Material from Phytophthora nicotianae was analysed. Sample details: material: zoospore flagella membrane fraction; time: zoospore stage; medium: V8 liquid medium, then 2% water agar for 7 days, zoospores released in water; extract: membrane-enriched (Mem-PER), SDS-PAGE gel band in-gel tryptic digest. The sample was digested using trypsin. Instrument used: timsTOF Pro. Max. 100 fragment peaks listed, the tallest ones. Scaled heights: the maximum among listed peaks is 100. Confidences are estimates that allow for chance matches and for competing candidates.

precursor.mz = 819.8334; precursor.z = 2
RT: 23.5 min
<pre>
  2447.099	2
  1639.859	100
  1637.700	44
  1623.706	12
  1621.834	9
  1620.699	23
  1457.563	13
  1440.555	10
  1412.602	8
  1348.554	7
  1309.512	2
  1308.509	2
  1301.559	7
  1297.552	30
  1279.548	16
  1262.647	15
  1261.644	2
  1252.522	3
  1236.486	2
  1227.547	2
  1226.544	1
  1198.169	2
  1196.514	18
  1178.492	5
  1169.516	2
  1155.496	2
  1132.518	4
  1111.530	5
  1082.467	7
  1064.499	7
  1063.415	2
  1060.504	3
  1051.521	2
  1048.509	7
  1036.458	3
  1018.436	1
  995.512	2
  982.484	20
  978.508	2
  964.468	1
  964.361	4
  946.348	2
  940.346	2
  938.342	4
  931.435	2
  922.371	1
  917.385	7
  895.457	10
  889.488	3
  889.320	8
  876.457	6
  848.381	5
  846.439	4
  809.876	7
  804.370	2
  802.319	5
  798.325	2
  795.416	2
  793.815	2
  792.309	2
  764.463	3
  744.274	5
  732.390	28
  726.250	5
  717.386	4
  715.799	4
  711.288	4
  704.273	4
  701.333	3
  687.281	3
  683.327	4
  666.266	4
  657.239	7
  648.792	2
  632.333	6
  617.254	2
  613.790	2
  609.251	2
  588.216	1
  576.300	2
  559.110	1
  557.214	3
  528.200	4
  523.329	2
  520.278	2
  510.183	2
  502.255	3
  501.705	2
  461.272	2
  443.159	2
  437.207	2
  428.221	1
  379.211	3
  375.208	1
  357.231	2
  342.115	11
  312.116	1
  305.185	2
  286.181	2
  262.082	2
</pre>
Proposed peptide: ELAHSYM[Oxidation]SFNTC[Carbamidomethyl]Y, confident
Chemical formula: C71H99N17O24S2
Monoisotopic mass: 1637.6490 Da
Explained intensity: 22%
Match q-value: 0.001
Termini: one end was not made by the enzyme
Residues whose order the peaks leave open: E1-Y6, M7-S8
Peak labels: 286.181: a3, 342.115: y2, 443.159: y3, 683.327: b6-H2O, 701.333: b6, 704.273: y5, 917.385: b8-H2O, 938.342: y7, 1082.467: b9, 1132.518: b10-CH4SO, 1178.492: b10-H2O, 1196.514: b10, 1279.548: b11-H2O, 1297.552: b11, 1440.555: b12-NH3, 1457.563: b12